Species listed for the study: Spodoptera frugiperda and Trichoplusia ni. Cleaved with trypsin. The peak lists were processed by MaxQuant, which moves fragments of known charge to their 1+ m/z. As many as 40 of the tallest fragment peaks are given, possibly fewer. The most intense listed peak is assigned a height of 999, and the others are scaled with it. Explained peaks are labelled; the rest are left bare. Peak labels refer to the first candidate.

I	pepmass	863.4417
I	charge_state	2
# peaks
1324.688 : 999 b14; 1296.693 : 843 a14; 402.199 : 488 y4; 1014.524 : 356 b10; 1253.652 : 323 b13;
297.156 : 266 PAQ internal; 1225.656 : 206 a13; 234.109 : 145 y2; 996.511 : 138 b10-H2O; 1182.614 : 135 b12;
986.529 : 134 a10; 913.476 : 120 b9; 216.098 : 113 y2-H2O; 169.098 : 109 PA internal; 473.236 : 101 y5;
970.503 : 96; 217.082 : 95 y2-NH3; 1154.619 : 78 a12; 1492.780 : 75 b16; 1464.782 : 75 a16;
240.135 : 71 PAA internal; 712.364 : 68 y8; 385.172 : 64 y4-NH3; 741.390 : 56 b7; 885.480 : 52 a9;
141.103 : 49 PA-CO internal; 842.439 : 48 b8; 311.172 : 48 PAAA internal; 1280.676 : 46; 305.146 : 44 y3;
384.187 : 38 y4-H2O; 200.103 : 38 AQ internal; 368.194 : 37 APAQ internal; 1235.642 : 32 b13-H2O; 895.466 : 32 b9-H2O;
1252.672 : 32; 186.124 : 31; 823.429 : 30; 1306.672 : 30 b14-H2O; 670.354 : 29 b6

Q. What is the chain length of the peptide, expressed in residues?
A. 18 amino acid residues.

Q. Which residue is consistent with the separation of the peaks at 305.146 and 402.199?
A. The residue matching the gap of 97.053 is proline (P), residue mass 97.053.

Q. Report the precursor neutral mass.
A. Result 1724.869 Da; calc: (m/z − 1.00728) × 2.

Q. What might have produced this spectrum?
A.
1. IREEAAATATPAAAPAQS (99%)

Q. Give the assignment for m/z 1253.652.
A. The ion observed at m/z 1253.652 is b13. It represents the first 13 residues (IREEAAATATPAA), charge 1+.